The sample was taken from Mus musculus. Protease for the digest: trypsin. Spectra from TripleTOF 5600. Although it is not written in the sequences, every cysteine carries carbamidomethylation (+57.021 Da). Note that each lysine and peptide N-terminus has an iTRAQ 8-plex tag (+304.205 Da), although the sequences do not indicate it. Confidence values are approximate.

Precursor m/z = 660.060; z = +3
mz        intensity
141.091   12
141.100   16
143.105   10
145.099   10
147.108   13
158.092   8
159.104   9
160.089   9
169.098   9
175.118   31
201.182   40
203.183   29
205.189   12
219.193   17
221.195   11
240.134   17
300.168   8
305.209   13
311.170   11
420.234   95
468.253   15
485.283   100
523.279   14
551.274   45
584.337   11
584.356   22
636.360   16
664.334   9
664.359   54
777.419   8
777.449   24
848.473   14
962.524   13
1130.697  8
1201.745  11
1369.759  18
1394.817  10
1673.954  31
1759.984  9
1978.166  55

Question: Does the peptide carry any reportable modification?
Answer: None.

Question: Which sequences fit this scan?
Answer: DMLLANKVPAAAR
Conf.: near certain

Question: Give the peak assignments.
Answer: 141.100 int. PA-CO, 158.092 y(1)-NH3, 169.098 int. PA, 175.118 y(1), 240.134 int. PAA, 300.168 y(3)-NH3, 305.209 whole tag, 311.170 int. PAAA, 420.234 b(1), 468.253 y(5)-NH3, 485.283 y(5), 523.279 a(2), 551.274 b(2), 584.356 y(6), 636.360 a(3), 664.359 b(3), 777.449 b(4), 848.473 b(5), 962.524 b(6), 1130.697 y(8), 1201.745 y(9), 1394.817 b(7), 1978.166 p